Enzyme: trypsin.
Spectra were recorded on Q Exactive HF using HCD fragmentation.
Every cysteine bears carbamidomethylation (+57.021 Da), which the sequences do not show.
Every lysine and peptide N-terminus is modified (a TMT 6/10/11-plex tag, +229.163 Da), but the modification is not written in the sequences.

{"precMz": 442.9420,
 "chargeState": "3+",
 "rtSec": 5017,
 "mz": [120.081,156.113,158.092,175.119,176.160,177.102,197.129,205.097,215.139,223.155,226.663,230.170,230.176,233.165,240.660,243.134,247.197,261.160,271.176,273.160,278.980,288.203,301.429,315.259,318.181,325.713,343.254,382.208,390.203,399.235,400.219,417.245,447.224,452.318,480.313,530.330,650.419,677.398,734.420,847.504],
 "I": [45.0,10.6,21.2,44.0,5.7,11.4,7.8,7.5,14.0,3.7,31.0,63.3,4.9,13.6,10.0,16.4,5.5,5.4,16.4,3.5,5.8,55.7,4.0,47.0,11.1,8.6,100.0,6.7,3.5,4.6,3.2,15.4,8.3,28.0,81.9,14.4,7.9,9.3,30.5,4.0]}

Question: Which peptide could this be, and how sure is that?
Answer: LHLGFIEIR
Posterior probability: 0.99

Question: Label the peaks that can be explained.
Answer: y(1) = 175.119, y(2) = 288.203, y(3) = 417.245, y(4) = 530.330, y(5) = 677.398, y(6) = 734.420, y(7) = 847.504, b(1) = 343.254, b(2) = 480.313, b(2)(2+) = 240.660, b(4) = 650.419, b(4)(2+) = 325.713, y(1)-NH3 = 158.092, y(2)-NH3 = 271.176, y(3)-H2O = 399.235, y(3)-NH3 = 400.219, a(1) = 315.259, a(2) = 452.318, int GF-CO = 177.102, int GF = 205.097, int IE-CO = 215.139, int FI-CO = 233.165, int IE = 243.134, int FI = 261.160, int LGF = 318.181, int FIE = 390.203, int GFIE = 447.224, imm F = 120.081, tag ion = 230.170

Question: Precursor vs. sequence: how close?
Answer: With a calculated m/z of 442.9414, the error comes to +1.4 ppm.